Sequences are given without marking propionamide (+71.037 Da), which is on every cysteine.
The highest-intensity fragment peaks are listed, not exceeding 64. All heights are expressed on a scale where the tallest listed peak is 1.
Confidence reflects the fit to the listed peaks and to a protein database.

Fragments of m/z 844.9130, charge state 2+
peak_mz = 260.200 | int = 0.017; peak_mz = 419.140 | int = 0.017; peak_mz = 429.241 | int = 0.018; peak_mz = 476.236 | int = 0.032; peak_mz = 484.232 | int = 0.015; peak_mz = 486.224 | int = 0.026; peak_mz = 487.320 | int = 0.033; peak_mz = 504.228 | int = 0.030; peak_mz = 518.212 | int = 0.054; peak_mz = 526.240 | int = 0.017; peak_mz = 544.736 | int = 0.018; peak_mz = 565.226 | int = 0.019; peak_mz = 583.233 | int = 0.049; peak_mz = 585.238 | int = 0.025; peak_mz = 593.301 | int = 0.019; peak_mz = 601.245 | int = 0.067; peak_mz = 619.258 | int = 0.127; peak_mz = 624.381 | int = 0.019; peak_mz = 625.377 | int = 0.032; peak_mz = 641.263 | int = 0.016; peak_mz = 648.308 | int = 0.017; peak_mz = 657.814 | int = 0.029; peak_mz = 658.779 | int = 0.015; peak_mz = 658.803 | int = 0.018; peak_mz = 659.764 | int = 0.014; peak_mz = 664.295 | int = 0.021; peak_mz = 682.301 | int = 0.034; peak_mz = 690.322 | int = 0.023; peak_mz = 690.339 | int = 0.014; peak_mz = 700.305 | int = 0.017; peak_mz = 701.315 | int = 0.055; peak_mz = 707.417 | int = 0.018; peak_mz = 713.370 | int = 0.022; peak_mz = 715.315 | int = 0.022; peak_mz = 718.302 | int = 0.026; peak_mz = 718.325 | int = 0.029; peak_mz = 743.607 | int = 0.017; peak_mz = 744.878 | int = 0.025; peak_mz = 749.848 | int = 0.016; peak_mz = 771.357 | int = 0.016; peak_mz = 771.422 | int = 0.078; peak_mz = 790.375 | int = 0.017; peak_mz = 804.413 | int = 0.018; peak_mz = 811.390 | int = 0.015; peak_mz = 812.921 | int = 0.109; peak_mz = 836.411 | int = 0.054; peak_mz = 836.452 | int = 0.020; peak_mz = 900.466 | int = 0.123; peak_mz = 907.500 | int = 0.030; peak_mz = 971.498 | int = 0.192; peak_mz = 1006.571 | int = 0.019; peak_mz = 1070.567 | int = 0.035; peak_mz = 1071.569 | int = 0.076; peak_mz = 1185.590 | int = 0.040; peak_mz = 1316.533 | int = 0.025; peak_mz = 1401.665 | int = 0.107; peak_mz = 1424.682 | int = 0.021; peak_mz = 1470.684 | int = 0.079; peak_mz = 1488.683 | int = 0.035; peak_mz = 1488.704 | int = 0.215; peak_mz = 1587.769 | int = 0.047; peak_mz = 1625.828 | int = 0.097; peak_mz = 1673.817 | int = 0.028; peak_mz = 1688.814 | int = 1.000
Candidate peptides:
1. TVSSEDVAEM[Oxidation]HNILK (prob. 0.99)
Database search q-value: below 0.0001
Protein's organism: Homo sapiens
Stretches of unproven order: L14-K15
Explained peaks: 260.200 -> y2+; 487.320 -> y4+; 624.381 -> y5+; 771.422 -> y6+; 900.466 -> y7+; 971.498 -> y8+; 1070.567 -> y9+; 1185.590 -> y10+; 593.301 -> y10++; 657.814 -> y11++; 1401.665 -> y12+; 1488.704 -> y13+; 1587.769 -> y14+; 504.228 -> b5+; 619.258 -> b6+; 718.325 -> b7+; 1316.533 -> b12+; 658.779 -> b12++; 715.315 -> b13++; 707.417 -> y6-CH4SO+; 907.500 -> y8-CH4SO+; 1006.571 -> y9-CH4SO+; 1470.684 -> y13-H2O+; 486.224 -> b5-H2O+; 601.245 -> b6-H2O+; 700.305 -> b7-H2O+; 771.357 -> b8-H2O+; 476.236 -> a5+; 836.411 -> parent-NH3++; 1688.814 -> parent+; 419.140 -> int(SSED)

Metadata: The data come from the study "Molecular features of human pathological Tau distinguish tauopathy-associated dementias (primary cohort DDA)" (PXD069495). Species: Homo sapiens. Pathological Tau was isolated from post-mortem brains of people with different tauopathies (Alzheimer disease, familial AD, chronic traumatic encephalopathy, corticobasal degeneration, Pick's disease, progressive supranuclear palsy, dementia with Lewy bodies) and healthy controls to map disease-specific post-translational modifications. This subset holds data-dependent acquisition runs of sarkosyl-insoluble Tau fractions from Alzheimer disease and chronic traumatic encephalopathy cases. Sample conditions: material: cerebral cortex; clinical group: chronic traumatic encephalopathy; extract: sarkosyl-insoluble fraction. Digest: trypsin. Instrument for these spectra: timsTOF Pro.